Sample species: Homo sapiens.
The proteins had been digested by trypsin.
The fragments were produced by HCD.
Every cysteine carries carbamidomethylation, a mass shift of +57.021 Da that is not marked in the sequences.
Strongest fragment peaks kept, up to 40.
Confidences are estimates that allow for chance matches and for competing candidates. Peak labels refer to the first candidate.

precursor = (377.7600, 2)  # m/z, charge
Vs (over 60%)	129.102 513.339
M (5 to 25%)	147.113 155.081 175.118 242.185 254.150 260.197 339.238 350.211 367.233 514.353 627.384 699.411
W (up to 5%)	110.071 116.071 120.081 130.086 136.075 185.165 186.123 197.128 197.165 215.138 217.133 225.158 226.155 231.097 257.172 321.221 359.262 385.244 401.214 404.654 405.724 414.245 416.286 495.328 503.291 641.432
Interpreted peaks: {"y1": 147.11, "y2": 260.20, "y3": 359.26, "y4": 416.29, "y5": 513.34, "y5^2": 257.17, "y6": 641.43, "y6^2": 321.22, "b2": 242.19, "b3": 339.24, "b5": 495.33, "y1-H2O": 129.10, "y1-NH3": 130.09, "b2-NH3": 225.16, "internal PGV": 254.15, "internal PGVI": 367.23}
Sequences that fit: {"LKPGVIK": "99%"}
Modifications: none | Formula: C36H67N9O8 | Precursor mass error: -7.7 ppm | Explained intensity: 74% | From protein: LIM domain only protein 7 (LMO7, Q8WWI1)